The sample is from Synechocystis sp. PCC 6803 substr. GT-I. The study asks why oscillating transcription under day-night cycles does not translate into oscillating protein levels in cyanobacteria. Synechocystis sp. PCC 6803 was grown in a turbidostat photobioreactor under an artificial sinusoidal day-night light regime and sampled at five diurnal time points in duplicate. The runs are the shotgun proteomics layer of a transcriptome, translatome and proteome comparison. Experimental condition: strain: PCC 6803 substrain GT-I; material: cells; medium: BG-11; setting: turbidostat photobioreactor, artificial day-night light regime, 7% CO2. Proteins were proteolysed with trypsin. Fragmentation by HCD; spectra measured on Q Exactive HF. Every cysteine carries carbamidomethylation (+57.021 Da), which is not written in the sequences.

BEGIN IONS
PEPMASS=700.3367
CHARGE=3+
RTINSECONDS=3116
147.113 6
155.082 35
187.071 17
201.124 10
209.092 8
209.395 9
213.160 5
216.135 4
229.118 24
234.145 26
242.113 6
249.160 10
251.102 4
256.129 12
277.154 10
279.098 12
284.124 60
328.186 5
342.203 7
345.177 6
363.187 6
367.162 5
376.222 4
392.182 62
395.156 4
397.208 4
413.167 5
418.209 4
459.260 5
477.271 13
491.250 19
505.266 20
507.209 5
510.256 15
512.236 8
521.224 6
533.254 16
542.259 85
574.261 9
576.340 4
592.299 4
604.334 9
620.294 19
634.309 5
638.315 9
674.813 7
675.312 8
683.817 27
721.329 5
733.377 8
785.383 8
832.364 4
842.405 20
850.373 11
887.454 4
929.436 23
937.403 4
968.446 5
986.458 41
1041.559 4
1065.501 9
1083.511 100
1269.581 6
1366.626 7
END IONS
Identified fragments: 147.113 y1+ +K | 234.145 y2+ +S | 363.187 y3+ +E | 510.256 y4+ +F | 638.315 y5+ +Q | 785.383 y6+ +F | 842.405 y7+ +G | 929.436 y8+ +S | 986.458 y9+ +G | 1083.511 y10+ +P | 542.259 y10++ | 1269.581 y12+ +GE | 1366.626 y13+ +P | 683.817 y13++ | 229.118 b2+ +ID | 392.182 b3+ +Y | 505.266 b4+ +I | 604.334 b5+ +V | 733.377 b6+ +E | 887.454 b8+ +PG | 216.135 y2-H2O+ | 345.177 y3-H2O+ | 968.446 y9-H2O+ | 1065.501 y10-H2O+ | 533.254 y10-H2O++ | 674.813 y13-H2O++ | 201.124 a2+ | 477.271 a4+ | 576.340 a5+ | 155.082 int(PG) | 187.071 int(GE) | 213.160 int(IV) | 242.113 int(PGS) | 249.160 int(YI-CO) | 251.102 int(DY-CO) | 277.154 int(YI) | 279.098 int(DY) | 284.124 int(EPG) | 342.203 int(IVE) | 376.222 int(YIV) | 413.167 int(EPGE) | 491.250 int(DYIV) | 574.261 int(PGSGFQ) | 675.312 y13-H2O++ 13C
What it could be:
- IDYIVEPGEPGSGFQFESK (0.99)
Modifications: none; Elemental formula: C96H139N21O32; Calculated mass: 2097.9895 Da; Error: -0.6 ppm; Explained intensity: 86%; Bond coverage: 17 of 18; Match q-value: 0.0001; From protein: Elongation factor G 1 (fusA, P28371); Position in protein: 507-525; Organism: Synechocystis sp.; Neutral mass: 2097.988 Da; Residues the ladder does not order: I1-D2